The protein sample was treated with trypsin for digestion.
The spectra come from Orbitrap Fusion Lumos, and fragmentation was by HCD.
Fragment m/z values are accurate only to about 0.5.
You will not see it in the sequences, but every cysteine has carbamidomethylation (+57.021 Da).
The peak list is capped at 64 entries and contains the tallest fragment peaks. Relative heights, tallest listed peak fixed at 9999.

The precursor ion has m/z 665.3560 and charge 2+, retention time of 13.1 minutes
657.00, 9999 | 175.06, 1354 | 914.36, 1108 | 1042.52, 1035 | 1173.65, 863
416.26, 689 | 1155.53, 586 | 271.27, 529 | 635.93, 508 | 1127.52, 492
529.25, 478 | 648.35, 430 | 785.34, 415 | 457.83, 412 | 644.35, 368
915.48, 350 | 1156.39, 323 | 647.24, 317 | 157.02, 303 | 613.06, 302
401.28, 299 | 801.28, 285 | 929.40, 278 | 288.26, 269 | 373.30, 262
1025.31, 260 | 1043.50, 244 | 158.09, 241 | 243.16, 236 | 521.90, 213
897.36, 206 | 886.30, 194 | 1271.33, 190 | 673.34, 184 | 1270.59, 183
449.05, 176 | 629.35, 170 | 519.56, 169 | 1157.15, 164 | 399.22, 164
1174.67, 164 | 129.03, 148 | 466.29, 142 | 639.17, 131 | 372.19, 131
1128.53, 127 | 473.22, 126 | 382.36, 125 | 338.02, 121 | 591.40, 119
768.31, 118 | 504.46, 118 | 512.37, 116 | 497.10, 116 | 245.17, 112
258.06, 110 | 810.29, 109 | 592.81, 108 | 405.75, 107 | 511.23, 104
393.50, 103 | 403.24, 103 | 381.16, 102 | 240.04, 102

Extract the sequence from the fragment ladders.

The 2+ precursor at m/z 665.3560 corresponds to a neutral mass of 1328.697 Da.

The y-ion series, read from the C-terminus, with a start of 19.018 (water plus a proton):
y1 175.06: +156.04 = R
y2 288.26: +113.20 = L/I
y3 416.26: +128.00 = K/Q
y ion 801.28: +385.02 = an open gap
y ion 929.40: +128.12 = K/Q
y ion 1042.52: +113.12 = L/I
y ion 1173.65: +131.13 = M
Delta (MH+ - last y): 156.05 = R

b ions read from the N-terminal end; the starting point is a proton (1.007):
b ion 529.25: +528.24 = an open gap
b ion 785.34: +256.09 = a mass that would fit K/Q + K/Q
b ion 914.36: +129.02 = E
End of the b ladder to MH+ - H2O: 397.33 = an open gap

From these steps alone: RML(K/Q)<256.09>E(K/Q)LR. L = Leu or Ile.

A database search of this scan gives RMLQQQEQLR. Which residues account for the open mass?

256.09 = QQ (calculated 256.117)
Its calculated mass is 1328.698 Da, and the precursor gives 1328.697.

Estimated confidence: 99%
Peak assignments:
m/z 175.06: y1
m/z 914.36: b7
m/z 1042.52: y8
m/z 1173.65: y9
m/z 416.26: y3
m/z 1127.52: a9
m/z 529.25: b4
m/z 785.34: b6
m/z 457.83: b7^2
m/z 915.48: b7 M+1
m/z 157.02: y1-H2O
m/z 801.28: y6
m/z 929.40: y7
m/z 288.26: y2
m/z 373.30: a3
m/z 1043.50: y8 M+1
m/z 897.36: b7-NH3
m/z 1174.67: y9 M+1